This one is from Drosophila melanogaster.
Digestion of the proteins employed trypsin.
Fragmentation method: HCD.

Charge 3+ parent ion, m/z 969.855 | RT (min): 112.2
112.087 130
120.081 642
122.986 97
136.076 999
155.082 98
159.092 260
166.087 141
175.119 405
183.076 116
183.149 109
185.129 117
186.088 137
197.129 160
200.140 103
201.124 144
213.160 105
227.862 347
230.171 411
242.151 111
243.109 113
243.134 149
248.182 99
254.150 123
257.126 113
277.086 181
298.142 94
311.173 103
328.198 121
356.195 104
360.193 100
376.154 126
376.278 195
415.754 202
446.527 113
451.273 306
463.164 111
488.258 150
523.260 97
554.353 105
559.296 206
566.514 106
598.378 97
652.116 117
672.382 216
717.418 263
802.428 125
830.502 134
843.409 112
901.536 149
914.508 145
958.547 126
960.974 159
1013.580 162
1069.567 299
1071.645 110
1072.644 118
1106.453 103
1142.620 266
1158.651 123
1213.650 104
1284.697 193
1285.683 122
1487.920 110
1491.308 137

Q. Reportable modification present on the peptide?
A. Yes, as follows: a TMT 6/10/11-plex tag on the N-terminus and oxidation on M10.

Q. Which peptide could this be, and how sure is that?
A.
1) (tmt)-GAPVYLAAVM(ox)EYLAAEVLELAGNAAR	0.99

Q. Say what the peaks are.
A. 175.12 [y1]; 488.26 [y5]; 559.30 [y6]; 672.38 [y7]; 914.51 [y9]; 1013.58 [y10]; 1142.62 [y11]; 1213.65 [y12]; 1284.70 [y13]; 554.35 [b4]; 717.42 [b5]; 830.50 [b6]; 901.54 [b7]; 1071.65 [b9]; 242.15 [internal-AAV]; 243.11 [internal-AGN]; 257.13 [internal-NAA]; 356.20 [internal-LAGN]; 360.19 [internal-PVY]; 376.15 [internal-VM(ox)E]; 112.09 [imm(R-NH3)]; 136.08 [imm(Y)]; 230.17 [tag ion]; 1072.64 [b9 isotope]